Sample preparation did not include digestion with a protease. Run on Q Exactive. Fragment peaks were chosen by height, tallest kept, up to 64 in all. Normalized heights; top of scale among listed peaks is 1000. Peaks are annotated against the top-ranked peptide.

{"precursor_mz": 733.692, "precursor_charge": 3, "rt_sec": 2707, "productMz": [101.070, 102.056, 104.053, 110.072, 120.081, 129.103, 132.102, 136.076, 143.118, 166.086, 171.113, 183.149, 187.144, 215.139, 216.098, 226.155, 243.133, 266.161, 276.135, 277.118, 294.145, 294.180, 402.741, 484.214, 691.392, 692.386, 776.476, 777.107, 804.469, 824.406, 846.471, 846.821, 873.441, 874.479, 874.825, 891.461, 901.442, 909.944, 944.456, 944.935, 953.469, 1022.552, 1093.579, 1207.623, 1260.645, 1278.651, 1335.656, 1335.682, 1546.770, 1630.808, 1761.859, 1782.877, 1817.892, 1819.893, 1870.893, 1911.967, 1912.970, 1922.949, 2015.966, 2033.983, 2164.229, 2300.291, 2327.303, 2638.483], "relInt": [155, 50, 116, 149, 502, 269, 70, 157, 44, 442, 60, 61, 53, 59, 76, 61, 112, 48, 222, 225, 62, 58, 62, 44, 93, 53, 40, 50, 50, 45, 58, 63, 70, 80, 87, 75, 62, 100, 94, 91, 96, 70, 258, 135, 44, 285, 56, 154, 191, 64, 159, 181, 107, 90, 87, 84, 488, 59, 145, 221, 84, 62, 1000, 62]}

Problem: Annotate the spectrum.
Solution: {"y1": 166.09, "y2": 294.15, "b2": 266.16, "b7": 691.39, "b8": 804.47, "b8²⁺": 402.74, "b10": 1022.55, "b11": 1093.58, "b12": 1207.62, "b13": 1278.65, "b14": 1335.68, "b16": 1546.77, "b17²⁺": 824.41, "b18": 1761.86, "b19²⁺": 909.94, "b20²⁺": 953.47, "b21": 2033.98, "y2-H2O": 276.14, "y2-NH3": 277.12, "b9-NH3": 874.48, "b13-H2O": 1260.65, "b17-NH3": 1630.81, "b19-NH3²⁺": 901.44, "b20-H2O²⁺": 944.46, "b20-NH3²⁺": 944.94, "b21-H2O": 2015.97, "a8": 776.48, "internal GI-CO": 143.12, "internal GI": 171.11, "internal NT": 216.10, "internal PNTNG": 484.21, "imm Q": 101.07, "imm M": 104.05, "imm H": 110.07, "imm F": 120.08}

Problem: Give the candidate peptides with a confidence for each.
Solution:
1) KHTGPGILSMANAGPNTNGSQF: high

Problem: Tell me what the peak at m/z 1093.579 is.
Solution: The peak at m/z 1093.579 is the ion b11, which here means the first 11 residues (KHTGPGILSMA), charge 1+.

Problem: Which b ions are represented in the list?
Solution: b2, b7, b8, b10, b11, b12, b13, b14, b16, b17, b18, b19, b20 and b21.

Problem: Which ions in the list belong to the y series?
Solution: y1 and y2.

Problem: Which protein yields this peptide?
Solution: Peptidyl-prolyl cis-trans isomerase A (Ppia, P17742), residues 91 to 112.